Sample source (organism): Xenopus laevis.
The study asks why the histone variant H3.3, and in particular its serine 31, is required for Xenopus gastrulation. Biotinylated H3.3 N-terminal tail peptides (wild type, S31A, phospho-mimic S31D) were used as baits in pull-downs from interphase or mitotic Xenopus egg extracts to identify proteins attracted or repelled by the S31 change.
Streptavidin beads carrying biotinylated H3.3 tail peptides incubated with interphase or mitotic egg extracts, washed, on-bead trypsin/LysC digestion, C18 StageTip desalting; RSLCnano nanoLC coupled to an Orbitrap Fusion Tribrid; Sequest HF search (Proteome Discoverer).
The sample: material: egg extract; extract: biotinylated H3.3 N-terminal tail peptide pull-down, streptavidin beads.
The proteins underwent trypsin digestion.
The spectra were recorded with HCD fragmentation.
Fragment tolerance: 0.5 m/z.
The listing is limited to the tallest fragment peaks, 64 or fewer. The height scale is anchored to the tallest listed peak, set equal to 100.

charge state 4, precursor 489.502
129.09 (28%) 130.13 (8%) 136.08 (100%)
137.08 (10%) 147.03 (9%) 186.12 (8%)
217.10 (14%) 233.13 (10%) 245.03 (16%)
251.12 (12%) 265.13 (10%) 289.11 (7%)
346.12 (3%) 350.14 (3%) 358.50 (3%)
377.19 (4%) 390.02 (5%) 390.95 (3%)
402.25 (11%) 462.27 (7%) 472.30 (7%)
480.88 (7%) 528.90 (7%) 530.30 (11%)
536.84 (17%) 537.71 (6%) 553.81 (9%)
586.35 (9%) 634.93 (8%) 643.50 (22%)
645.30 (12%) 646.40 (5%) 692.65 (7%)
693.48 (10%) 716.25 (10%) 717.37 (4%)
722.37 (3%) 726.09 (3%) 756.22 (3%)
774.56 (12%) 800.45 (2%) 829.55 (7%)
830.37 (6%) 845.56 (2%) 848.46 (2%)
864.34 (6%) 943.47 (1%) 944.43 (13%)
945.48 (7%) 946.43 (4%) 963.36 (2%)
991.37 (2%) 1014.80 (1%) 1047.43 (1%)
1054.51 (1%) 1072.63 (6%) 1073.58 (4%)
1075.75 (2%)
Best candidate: YDEYVNVKDLADKINR - 99%
Chemical formula: C86H135N23O29
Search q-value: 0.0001
Neutral mass: 1953.979 Da
Order taken from the database: Y1-E3, Y4-V5, N15-R16
Assigned peaks: 136.08 -> imm(Y) | 251.12 -> a_2 | 289.11 -> y_2 | 390.02 -> b_3-H2O | 402.25 -> y_3 | 530.30 -> y_4 | 536.84 -> y_9(2+) | 586.35 -> y_10(2+) | 643.50 -> y_11(2+) | 645.30 -> y_5 | 646.40 -> y_5 13C | 716.25 -> y_6 | 717.37 -> y_6 13C | 774.56 -> y_13(2+) | 829.55 -> y_7 | 944.43 -> y_8 | 945.48 -> y_8 13C | 1072.63 -> y_9 | 1073.58 -> y_9 13C